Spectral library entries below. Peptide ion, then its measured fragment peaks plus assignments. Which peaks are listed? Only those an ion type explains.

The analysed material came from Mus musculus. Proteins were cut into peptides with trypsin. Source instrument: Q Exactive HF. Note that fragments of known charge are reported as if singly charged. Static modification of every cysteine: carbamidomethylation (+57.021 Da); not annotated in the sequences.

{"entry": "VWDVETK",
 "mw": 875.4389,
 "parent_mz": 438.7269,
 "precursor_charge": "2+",
 "mz_values": [147.113,159.092,187.108,215.103,230.150,248.160,258.160,286.155,302.114,344.145,359.193,377.203,380.679,401.183,476.272,591.299,777.378],
 "intensity_values": [100,68,57,37,49,396,327,101,201,72,236,131,187,32,204,927,1000],
 "label": ["y1","imm W","internal DV-CO","internal DV","y2-H2O","y2","a2","b2","internal WD","internal DVE","y3-H2O","y3","y6-NH3++","b3","y4","y5","y6"]}
Confidence: 0.99

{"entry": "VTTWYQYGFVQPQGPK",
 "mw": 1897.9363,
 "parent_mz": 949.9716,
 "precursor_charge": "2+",
 "mz_values": [159.092,183.112,201.124,226.119,244.165,260.138,284.160,288.135,292.129,301.187,526.299,637.331,654.357,753.424,957.514,1120.579,1248.641,1411.703],
 "intensity_values": [170,53,31,87,479,43,66,101,66,234,1000,81,79,43,757,723,338,507],
 "label": ["imm W","b2-H2O","b2","internal QP","y2","internal TW-CO","b3-H2O","internal TW","internal YQ","y3","y5","y6-NH3","y6","y7","y9","y10","y11","y12"]}
Confidence: 0.99